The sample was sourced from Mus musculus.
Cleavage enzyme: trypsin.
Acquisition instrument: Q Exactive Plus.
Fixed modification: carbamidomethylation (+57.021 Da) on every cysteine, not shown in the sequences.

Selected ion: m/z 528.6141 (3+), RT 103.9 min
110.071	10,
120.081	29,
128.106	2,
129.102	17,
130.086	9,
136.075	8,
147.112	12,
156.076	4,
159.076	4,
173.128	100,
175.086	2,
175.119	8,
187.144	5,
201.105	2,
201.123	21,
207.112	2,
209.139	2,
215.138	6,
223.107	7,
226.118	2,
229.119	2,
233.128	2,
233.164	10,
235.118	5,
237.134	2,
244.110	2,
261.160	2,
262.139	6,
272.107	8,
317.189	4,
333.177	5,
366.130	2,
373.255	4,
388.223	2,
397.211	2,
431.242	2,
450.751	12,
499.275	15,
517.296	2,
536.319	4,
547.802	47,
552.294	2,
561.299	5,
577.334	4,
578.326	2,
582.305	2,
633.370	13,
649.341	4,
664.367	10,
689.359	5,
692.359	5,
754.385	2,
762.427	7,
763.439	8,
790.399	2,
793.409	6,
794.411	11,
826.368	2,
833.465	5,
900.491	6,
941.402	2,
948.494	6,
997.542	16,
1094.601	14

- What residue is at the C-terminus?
  Lysine, symbol K.

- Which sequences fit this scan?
  SLGTMPPHVFAIADK
Certainty: 99%

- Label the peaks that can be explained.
  110.071 -> Imm-H; 120.081 -> Imm-F; 129.102 -> y1-18; 130.086 -> y1-17; 147.112 -> y1; 159.076 -> internal-GT; 173.128 -> a2; 201.123 -> b2; 209.139 -> internal-HV-28; 235.118 -> internal-PH; 237.134 -> internal-HV; 262.139 -> y2; 333.177 -> y3; 431.242 -> internal-PPHV; 450.751 -> y8^2+; 499.275 -> y9^2+; 517.296 -> y5; 547.802 -> y10^2+; 552.294 -> internal-PHVFA; 649.341 -> internal-PPHVFA; 664.367 -> y6; 692.359 -> y13^2+; 763.439 -> y7; 900.491 -> y8; 997.542 -> y9; 1094.601 -> y10

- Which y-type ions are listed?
  y1, y2, y3, y5, y6, y7, y8, y9, y10 and y13.

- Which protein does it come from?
  Unconventional myosin-VI (Myo6, Q64331), residues 119 to 133.

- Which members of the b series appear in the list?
  b2.

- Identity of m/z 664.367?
  The m/z 664.367 peak is y6, meaning the last 6 residues (FAIADK), charge 1+.